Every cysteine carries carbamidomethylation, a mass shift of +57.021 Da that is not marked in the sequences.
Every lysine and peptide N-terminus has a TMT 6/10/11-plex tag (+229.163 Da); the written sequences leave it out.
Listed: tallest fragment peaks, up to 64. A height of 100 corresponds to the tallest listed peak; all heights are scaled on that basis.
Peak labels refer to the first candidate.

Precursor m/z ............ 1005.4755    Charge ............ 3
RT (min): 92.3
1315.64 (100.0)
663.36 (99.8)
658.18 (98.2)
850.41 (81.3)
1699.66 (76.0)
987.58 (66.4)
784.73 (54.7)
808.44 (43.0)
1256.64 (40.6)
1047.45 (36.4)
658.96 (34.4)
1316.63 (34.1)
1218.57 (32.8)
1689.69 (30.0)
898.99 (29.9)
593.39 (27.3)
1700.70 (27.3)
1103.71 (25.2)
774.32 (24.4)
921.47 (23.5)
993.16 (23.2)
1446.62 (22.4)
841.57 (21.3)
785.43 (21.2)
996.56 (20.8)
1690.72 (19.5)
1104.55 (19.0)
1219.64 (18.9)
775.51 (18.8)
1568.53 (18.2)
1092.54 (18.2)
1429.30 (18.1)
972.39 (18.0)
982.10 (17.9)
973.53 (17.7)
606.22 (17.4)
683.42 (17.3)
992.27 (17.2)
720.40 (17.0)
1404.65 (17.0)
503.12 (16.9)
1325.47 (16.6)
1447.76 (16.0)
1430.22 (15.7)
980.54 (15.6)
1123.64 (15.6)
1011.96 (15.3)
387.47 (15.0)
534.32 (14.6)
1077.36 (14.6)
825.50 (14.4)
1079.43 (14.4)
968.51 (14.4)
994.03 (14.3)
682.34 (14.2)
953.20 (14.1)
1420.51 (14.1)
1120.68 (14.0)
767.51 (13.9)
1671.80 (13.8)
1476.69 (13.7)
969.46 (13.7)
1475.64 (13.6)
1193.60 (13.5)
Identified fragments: 593.39 (y3 +GCK), 808.44 (y5 +SQ), 921.47 (y6 +L), 1218.57 (y9 +PEA), 1315.64 (y10 +P), 658.18 (y10++), 1446.62 (y11 +M), 1689.69 (y13 +NE), 1256.64 (y19++), 503.12 (b3 +SAD), 774.32 (b5 +RD), 606.22 (b8++ +WYS), 1325.47 (b9 +D), 663.36 (b9++), 720.40 (b10++ +N), 1568.53 (b11 +E), 784.73 (b11++), 1699.66 (b12 +M), 850.41 (b12++), 898.99 (b13++ +P), 1011.96 (b15++ +PE), 1047.45 (b16++ +A), 1219.64 (y9 M+1), 1316.63 (y10 M+1), 1447.76 (y11 M+1), 1690.72 (y13 M+1), 1700.70 (b12 M+1)
Likeliest peptide: SADRDWYSDNEMPPEALSQGCK
Match probability: 0.99
Modified residues: only the fixed ones; Molecular formula: C122[13C]8H198N32[15N]2O44S2; Calculated monoisotopic mass: 3013.3952 Da; Precursor mass error: +3.2 ppm; Matched intensity: 60%; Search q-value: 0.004; Taxon: Homo sapiens; Precursor neutral mass: 3013.405 Da; Residues the ladder does not order: S1-D3, R4-D5, W6-S8, P14-E15, S18-Q19, G20-K22

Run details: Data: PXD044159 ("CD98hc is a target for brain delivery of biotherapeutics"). The sample was sourced from Homo sapiens. Proteins were cut into peptides with trypsin. Run on Orbitrap Fusion, fragmented with CID. Fragment tolerance: 0.5 m/z.